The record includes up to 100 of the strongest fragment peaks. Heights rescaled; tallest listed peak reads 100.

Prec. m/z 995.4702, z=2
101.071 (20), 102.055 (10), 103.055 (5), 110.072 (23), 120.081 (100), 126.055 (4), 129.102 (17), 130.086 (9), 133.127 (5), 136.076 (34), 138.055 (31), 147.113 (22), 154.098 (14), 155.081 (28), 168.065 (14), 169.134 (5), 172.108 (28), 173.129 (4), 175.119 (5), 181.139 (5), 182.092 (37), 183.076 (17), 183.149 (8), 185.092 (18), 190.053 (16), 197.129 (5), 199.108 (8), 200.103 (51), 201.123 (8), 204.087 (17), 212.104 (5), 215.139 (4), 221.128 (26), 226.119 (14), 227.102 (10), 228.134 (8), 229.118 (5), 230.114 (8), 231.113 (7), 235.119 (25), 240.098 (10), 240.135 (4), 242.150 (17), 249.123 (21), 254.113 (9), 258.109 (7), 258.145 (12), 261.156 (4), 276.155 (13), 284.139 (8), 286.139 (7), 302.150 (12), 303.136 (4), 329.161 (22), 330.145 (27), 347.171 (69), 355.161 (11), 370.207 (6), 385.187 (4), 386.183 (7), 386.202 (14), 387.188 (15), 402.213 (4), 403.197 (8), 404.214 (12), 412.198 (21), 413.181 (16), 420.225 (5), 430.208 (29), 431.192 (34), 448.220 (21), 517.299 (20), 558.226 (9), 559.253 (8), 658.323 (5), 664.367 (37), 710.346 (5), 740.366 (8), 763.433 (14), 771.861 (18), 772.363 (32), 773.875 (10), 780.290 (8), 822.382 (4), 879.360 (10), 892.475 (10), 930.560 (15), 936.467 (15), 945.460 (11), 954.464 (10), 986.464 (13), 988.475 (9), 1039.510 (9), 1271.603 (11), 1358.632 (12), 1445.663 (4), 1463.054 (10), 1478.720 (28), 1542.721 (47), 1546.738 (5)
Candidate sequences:
1. QAFTPSSTMM(ox)EVFLQEK	0.90
2. QAFTPSSTM(ox)MEVFLQEK	0.10
Modifications: oxidation on M10; Chemical formula: C87H136N20O29S2; Backbone bonds with an ion: 14 of 16; Source protein: Ubiquitin-associated protein 2-like (UBAP2L, Q14157); Location: 422-438; Measured neutral mass: 1988.926 Da
Ions assigned under the best match:
m/z 101.071: a1
m/z 102.055: E immonium
m/z 120.081: F immonium
m/z 129.102: y1-H2O
m/z 130.086: y1-NH3
m/z 147.113: y1
m/z 172.108: a2
m/z 182.092: b2-H2O
m/z 183.076: b2-NH3
m/z 185.092: int(PS)
m/z 199.108: int(TP)
m/z 200.103: b2
m/z 201.123: int(EV-CO)
m/z 221.128: int(FT-CO)
m/z 229.118: int(EV)
m/z 230.114: int(QE-CO)
m/z 231.113: int(FT-H2O)
m/z 240.098: int(QE-H2O)
m/z 242.150: int(LQ)
m/z 249.123: int(FT)
m/z 258.109: int(QE)
m/z 258.145: y2-H2O
m/z 276.155: y2
m/z 286.139: int(TPS)
m/z 329.161: b3-H2O
m/z 330.145: b3-NH3
m/z 347.171: b3
m/z 386.202: y3-H2O
m/z 387.188: y3-NH3
m/z 404.214: y3
m/z 420.225: a4
m/z 430.208: b4-H2O
m/z 431.192: b4-NH3
m/z 448.220: b4
m/z 517.299: y4
m/z 664.367: y5
m/z 763.433: y6
m/z 771.861: y13++
m/z 772.363: y13++ isotope
m/z 822.382: y14++
m/z 892.475: y7
m/z 986.464: precursor-H2O++
m/z 1039.510: y8
m/z 1271.603: y10
m/z 1358.632: y11
m/z 1445.663: y12
m/z 1478.720: y13-CH4SO
m/z 1542.721: y13

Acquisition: Sample: Homo sapiens. Recorded for this sample: strain: SH-SY5Y; material: cells; genotype: tetracycline-inducible TrkA expression, induced; treatment: NGF, unstimulated control (SILAC mix); method: Q Exactive, triple SILAC labelling; extract: whole proteome, fractionated; silac time points: 0, 24, 48 h; fraction: F2. The protease here was trypsin. Method used for fragmentation: HCD.